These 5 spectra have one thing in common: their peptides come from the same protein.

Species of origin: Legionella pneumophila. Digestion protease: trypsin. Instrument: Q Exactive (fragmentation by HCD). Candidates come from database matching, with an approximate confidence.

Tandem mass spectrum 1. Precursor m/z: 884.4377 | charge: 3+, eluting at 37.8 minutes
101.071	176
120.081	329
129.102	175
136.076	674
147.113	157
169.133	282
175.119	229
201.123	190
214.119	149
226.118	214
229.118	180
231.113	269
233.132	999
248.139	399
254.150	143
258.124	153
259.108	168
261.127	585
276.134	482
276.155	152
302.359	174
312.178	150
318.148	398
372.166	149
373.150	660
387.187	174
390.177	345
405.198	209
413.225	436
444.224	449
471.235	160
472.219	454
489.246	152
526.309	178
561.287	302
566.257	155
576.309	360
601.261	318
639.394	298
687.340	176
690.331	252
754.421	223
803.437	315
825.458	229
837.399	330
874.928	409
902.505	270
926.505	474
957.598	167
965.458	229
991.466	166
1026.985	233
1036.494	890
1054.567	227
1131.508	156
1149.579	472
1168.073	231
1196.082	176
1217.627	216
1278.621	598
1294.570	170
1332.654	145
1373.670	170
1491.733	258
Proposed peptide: M(+15.99)IGPALAAVNSDYDYQTADLITHR (probable, 90%)
Peak annotations: 101.071 is Q immonium, 136.076 is Y immonium, 175.119 is y1, 226.118 is internal-GPA, 233.132 is a2, 254.150 is b3-CH4SO, 261.127 is b2, 312.178 is y2, 318.148 is b3, 413.225 is y3, 526.309 is y4, 639.394 is y5, 754.421 is y6, 825.458 is y7, 926.505 is y8, 991.466 is y17²⁺, 1026.985 is y18²⁺, 1054.567 is y9, 1196.082 is y22²⁺, 1217.627 is y10, 1332.654 is y11

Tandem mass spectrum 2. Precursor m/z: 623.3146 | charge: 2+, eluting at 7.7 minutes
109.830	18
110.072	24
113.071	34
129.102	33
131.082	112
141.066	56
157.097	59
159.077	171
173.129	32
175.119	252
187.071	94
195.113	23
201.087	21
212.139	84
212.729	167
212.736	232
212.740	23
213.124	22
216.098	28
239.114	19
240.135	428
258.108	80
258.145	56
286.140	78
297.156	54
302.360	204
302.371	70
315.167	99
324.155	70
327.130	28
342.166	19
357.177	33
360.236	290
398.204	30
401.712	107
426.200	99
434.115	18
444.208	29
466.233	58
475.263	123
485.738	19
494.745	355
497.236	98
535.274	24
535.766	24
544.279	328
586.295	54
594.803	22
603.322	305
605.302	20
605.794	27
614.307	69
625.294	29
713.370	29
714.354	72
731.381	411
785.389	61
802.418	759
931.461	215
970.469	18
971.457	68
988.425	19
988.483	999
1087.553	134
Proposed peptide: GTVGEAQQDGKR (confident, 99%)
Peak annotations: 129.102 is internal-VG-CO, 131.082 is a2, 141.066 is b2-H2O, 157.097 is internal-VG, 159.077 is b2, 175.119 is y1, 187.071 is internal-GE, 201.087 is internal-EA, 240.135 is b3-H2O, 258.108 is internal-GEA, 258.145 is b3, 286.140 is internal-VGE, 297.156 is b4-H2O, 315.167 is b4, 357.177 is internal-VGEA, 360.236 is y3, 401.712 is y7²⁺, 426.200 is b5-H2O, 444.208 is b5, 466.233 is y8²⁺, 475.263 is y4, 485.738 is y9-H2O²⁺, 494.745 is y9²⁺, 497.236 is b6-H2O, 535.274 is y10-H2O²⁺, 535.766 is y10-NH3²⁺, 544.279 is y10²⁺, 586.295 is y5-NH3, 594.803 is y11²⁺, 603.322 is y5, 614.307 is prec-H2O²⁺, 625.294 is b7-H2O, 713.370 is y6-H2O, 714.354 is y6-NH3, 731.381 is y6, 785.389 is y7-NH3, 802.418 is y7, 931.461 is y8, 970.469 is y9-H2O, 971.457 is y9-NH3, 988.483 is y9, 1087.553 is y10

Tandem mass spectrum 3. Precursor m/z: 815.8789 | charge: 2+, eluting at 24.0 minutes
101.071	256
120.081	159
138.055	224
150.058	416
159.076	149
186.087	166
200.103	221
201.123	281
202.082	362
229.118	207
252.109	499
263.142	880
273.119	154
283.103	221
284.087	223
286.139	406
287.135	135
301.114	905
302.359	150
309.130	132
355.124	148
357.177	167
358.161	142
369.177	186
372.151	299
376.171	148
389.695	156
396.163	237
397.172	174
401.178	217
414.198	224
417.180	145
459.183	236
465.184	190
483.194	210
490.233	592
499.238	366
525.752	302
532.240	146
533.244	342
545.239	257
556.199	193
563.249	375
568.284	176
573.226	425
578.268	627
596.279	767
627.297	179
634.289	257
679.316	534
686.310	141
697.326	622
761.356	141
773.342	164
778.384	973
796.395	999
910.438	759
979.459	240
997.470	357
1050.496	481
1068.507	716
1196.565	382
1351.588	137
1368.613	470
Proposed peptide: NHGSSITVNSAQGDLM (confident, 99%)
Peak annotations: 101.071 is Q immonium, 150.058 is y1, 159.076 is internal-SA, 186.087 is internal-QG, 200.103 is internal-AQ, 201.123 is internal-SI, 202.082 is internal-NS, 229.118 is internal-DL, 252.109 is b2, 263.142 is y2, 273.119 is internal-NSA, 286.139 is internal-GDL, 287.135 is internal-SAQ, 301.114 is internal-QGD, 309.130 is b3, 372.151 is internal-AQGD, 389.695 is b8-H2O²⁺, 396.163 is b4, 401.178 is internal-NSAQ, 414.198 is internal-QGDL, 417.180 is y4-H2O, 465.184 is b5-H2O, 483.194 is b5, 490.233 is b10-H2O²⁺, 499.238 is b10²⁺, 525.752 is b11-H2O²⁺, 545.239 is y5-H2O, 563.249 is y5, 568.284 is a6, 578.268 is b6-H2O, 596.279 is b6, 627.297 is b13²⁺, 634.289 is y6, 679.316 is b7-H2O, 697.326 is b7, 778.384 is b8-H2O, 796.395 is b8, 910.438 is b9, 979.459 is b10-H2O, 997.470 is b10, 1050.496 is b11-H2O, 1068.507 is b11, 1196.565 is b12, 1351.588 is b14-NH3, 1368.613 is b14

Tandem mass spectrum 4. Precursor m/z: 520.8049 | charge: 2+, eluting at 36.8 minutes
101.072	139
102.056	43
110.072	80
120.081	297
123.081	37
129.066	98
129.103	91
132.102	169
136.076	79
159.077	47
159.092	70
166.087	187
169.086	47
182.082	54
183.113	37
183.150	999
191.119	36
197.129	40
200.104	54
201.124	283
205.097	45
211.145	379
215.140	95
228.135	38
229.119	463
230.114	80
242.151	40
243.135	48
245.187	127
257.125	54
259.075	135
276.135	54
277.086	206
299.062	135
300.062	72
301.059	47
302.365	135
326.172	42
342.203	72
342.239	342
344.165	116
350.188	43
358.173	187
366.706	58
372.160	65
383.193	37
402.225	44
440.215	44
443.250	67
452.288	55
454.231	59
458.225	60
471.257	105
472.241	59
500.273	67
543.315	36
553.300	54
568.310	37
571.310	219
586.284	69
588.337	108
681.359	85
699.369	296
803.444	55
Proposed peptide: VEITGAQPIL (confident, 99%)
Peak annotations: 101.072 is Q immonium, 102.056 is E immonium, 132.102 is y1, 201.124 is a2, 229.119 is b2, 230.114 is internal-TGA, 245.187 is y2, 257.125 is internal-GAQ, 342.203 is b3, 342.239 is y3, 358.173 is internal-TGAQ, 443.250 is b4, 452.288 is y4-H2O, 500.273 is b5, 543.315 is a6, 553.300 is b6-H2O, 571.310 is b6, 681.359 is b7-H2O, 699.369 is b7

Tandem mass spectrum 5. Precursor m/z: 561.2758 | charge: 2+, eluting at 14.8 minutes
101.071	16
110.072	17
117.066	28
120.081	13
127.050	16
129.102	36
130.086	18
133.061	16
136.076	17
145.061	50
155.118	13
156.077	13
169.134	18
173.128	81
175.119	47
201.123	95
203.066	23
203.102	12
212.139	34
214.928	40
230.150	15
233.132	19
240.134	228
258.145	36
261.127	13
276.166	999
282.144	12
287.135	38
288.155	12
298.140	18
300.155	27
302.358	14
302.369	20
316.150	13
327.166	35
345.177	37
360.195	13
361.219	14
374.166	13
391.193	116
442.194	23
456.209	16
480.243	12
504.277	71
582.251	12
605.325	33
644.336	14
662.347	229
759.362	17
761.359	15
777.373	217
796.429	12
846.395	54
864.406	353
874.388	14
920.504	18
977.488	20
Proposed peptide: GSLSDGTLDTR (confident, 99%)
Peak annotations: 117.066 is a2, 127.050 is b2-H2O, 145.061 is b2, 173.128 is internal-SL-CO, 175.119 is y1, 201.123 is internal-SL, 203.066 is internal-SD, 230.150 is a3, 240.134 is b3-H2O, 258.145 is b3, 276.166 is y2, 288.155 is internal-SLS, 298.140 is internal-LSD-H2O, 316.150 is internal-LSD, 327.166 is b4-H2O, 345.177 is b4, 374.166 is y3-NH3, 391.193 is y3, 442.194 is b5-H2O, 480.243 is y9-H2O²⁺, 504.277 is y4, 605.325 is y5, 644.336 is y6-H2O, 662.347 is y6, 759.362 is y7-H2O, 777.373 is y7, 864.406 is y8, 977.488 is y9

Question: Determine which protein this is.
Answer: Lpg1974 family pore-forming outer membrane protein (O6C86_10850, A0AAP3HGA8).

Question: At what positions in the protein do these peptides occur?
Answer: GTVGEAQQDGKR (21-32), GSLSDGTLDTR (42-52), NHGSSITVNSAQGDLM (102-117), MIGPALAAVNSDYDYQTADLITHR (133-156), VEITGAQPIL (256-265).

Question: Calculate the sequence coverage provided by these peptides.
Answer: 73 out of 356 residues (21%).